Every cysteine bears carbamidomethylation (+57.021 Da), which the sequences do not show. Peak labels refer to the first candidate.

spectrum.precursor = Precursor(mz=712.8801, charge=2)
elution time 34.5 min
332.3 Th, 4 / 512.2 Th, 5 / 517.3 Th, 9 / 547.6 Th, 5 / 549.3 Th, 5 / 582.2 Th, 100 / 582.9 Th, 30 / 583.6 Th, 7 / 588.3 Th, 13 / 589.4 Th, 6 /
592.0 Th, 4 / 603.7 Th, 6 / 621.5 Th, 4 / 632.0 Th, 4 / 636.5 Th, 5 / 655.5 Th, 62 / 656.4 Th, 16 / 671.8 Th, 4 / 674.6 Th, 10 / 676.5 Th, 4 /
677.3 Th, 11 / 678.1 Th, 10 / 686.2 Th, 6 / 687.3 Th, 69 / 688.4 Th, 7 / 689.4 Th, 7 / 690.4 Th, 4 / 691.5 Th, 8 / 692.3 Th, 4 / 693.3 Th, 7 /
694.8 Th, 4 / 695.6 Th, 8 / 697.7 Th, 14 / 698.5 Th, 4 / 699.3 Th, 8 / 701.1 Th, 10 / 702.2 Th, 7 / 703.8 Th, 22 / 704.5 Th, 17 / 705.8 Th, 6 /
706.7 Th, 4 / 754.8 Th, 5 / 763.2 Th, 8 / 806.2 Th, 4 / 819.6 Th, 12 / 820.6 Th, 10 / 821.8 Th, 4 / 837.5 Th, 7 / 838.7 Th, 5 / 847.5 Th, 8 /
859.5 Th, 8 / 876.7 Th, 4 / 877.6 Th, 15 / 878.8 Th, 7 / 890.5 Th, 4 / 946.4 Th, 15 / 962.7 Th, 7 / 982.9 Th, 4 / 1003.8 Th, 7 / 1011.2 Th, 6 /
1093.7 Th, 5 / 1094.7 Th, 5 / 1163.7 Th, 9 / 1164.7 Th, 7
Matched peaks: 517.3 y_4; 588.3 y_5; 859.5 y_8; 946.4 y_9; 1093.7 y_10; 677.3 y_12^2; 332.3 b_3; 837.5 b_8; 819.6 b_8-H2O; 890.5 b_9-H2O; 703.8 p-H2O^2; 589.4 y_5 isotope; 838.7 b_8 isotope
Hits:
1. AFLFSGTIADNLR	99%
Modifications: none
Formula: C65H101N17O19
Theoretical neutral mass: 1423.7460 Da
Precursor mass error: -0.2 ppm
Share of listed intensity explained: 17%
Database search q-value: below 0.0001
Observed mass: 1423.746 Da
Order taken from the database: F2-L3, G6-I8, D10-R13

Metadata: The sample under study is from Eubacterium limosum. Recorded for this sample: strain: ATCC 8486; material: cells; medium: defined medium with 50 mM proline betaine; treatment: growth substrate proline betaine. The proteins underwent trypsin digestion. MS/MS acquired on Orbitrap Fusion. Expect fragment mass errors of up to 0.5 m/z.